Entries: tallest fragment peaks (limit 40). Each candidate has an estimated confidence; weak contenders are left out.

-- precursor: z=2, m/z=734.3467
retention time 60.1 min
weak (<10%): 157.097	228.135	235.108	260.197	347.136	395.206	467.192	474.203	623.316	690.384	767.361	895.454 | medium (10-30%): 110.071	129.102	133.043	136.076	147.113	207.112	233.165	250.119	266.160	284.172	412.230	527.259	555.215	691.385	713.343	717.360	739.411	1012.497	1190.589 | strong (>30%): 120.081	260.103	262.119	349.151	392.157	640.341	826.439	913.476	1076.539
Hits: {"(carb)-SFNYSSVLDQHK": "99%"}
Intensity explained: 76%; Backbone bonds with an ion: 10 of 11; Source protein: Zinc finger protein 62 homolog (ZFP62, Q8NB50); Position in protein: 233-244; Protein's organism: Homo sapiens; Measured neutral mass: 1466.679 Da
Peak labels: 147.113 -> y1 | 284.172 -> y2 | 412.230 -> y3 | 527.259 -> y4 | 640.341 -> y5 | 739.411 -> y6 | 826.439 -> y7 | 913.476 -> y8 | 1076.539 -> y9 | 1190.589 -> y10 | 392.157 -> b3 | 555.215 -> b4 | 129.102 -> y1-H2O | 266.160 -> y2-H2O | 395.206 -> y3-NH3 | 623.316 -> y5-NH3 | 895.454 -> y8-H2O | 260.103 -> b2-H2O | 250.119 -> a2 | 262.119 -> int(FN) | 110.071 -> immonium H | 120.081 -> immonium F | 136.076 -> immonium Y

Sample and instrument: The sample was prepared from Homo sapiens. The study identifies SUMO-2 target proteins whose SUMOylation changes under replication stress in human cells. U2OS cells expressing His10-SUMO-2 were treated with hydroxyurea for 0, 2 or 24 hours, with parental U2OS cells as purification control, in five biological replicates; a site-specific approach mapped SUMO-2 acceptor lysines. The sample: strain: U2OS; treatment: hydroxyurea; time: 2 h; extract: His10-SUMO-2 conjugate purification (denaturing). Protease for the digest: trypsin. Precursors were fragmented using HCD.